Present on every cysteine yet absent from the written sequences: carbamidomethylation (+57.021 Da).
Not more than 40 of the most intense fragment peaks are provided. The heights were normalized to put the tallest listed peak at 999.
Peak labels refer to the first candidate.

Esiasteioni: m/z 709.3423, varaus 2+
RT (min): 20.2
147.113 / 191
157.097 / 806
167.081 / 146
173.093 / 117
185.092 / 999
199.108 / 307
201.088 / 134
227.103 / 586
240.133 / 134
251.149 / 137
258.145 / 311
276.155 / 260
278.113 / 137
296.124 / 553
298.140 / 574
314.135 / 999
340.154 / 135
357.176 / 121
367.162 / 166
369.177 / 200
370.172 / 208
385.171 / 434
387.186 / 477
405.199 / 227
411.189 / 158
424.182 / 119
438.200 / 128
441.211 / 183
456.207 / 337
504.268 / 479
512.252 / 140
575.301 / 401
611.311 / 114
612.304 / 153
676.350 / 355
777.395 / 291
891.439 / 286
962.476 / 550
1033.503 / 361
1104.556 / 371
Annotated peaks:
| m/z | ion |
|---|---|
| 147.113 | y(1)+ +K |
| 276.155 | y(2)+ +E |
| 405.199 | y(3)+ +E |
| 504.268 | y(4)+ +V |
| 575.301 | y(5)+ +A |
| 676.350 | y(6)+ +T |
| 777.395 | y(7)+ +T |
| 891.439 | y(8)+ +N |
| 962.476 | y(9)+ +A |
| 1033.503 | y(10)+ +A |
| 1104.556 | y(11)+ +A |
| 185.092 | b(2)+ +SP |
| 314.135 | b(3)+ +E |
| 385.171 | b(4)+ +A |
| 456.207 | b(5)+ +A |
| 258.145 | y(2)-H2O+ |
| 387.186 | y(3)-H2O+ |
| 167.081 | b(2)-H2O+ |
| 296.124 | b(3)-H2O+ |
| 367.162 | b(4)-H2O+ |
| 438.200 | b(5)-H2O+ |
| 157.097 | a(2)+ |
| 357.176 | a(4)+ |
| 173.093 | TA internal |
| 199.108 | PE-CO internal |
| 201.088 | EA internal |
| 227.103 | PE internal |
| 298.140 | PEA internal |
| 369.177 | PEAA internal |
Proposed peptides: {"SPEAAANTTAVEEK": "99%"}
Precursor error: -2.3 ppm
Backbone bonds with an ion: 12 of 13
Protein match: Cruciform DNA-recognizing protein 1 (MMYC01_205789, A0A175W4E6)
Stretches of unproven order: S1-P2

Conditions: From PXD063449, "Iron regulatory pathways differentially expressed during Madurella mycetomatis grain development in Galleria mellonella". Sample organism: Madurella mycetomatis. Sample conditions: strain: MM55; material: mycelia; treatment: iron limitation; time: 7 days; medium: iron-deplete yeast nitrogen base with glucose and glutamine, pH 6.5; extract: SDS lysate, FASP tryptic digest. The digest was prepared with trypsin. Run on Q Exactive, fragmented with HCD.